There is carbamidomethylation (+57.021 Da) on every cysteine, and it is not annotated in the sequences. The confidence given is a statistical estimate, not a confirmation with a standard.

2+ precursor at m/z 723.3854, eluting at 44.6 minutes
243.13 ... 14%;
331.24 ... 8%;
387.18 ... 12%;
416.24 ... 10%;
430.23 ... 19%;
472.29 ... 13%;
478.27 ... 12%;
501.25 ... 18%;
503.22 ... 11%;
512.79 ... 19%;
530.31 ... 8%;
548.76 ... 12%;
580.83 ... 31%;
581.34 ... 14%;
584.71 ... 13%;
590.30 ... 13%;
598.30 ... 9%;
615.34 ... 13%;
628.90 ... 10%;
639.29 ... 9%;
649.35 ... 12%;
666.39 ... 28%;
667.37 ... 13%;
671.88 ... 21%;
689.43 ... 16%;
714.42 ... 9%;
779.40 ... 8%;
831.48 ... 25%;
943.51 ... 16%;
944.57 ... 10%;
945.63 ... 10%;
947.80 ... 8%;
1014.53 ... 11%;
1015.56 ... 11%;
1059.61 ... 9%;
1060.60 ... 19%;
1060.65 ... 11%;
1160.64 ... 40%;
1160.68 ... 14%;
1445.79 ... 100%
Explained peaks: 331.24: y(3) +LAK, 831.48: y(7), 416.24: y(7)²⁺, 944.57: y(8) +L, 1059.61: y(9) +D, 530.31: y(9)²⁺, 1160.64: y(10) +T, 580.83: y(10)²⁺, 387.18: b(4), 501.25: int. SLHY
Best hit: DAVTDLSLHYLAK
Match confidence: 90%
Modified residues: none
Precursor mass error: +0.0 ppm
Intensity explained: 26%
Bond coverage: 5 of 12
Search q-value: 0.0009
Neutral mass: 1444.756 Da

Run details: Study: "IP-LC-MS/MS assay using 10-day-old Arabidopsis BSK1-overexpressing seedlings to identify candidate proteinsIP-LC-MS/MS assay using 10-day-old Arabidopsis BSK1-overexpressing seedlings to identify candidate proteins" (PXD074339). The specimen is from Arabidopsis thaliana. Conditions of this sample: material: seedlings; time: 10 days; extract: anti-GFP immunoprecipitation. For digestion, trypsin was used. These are CID spectra acquired on timsTOF Pro.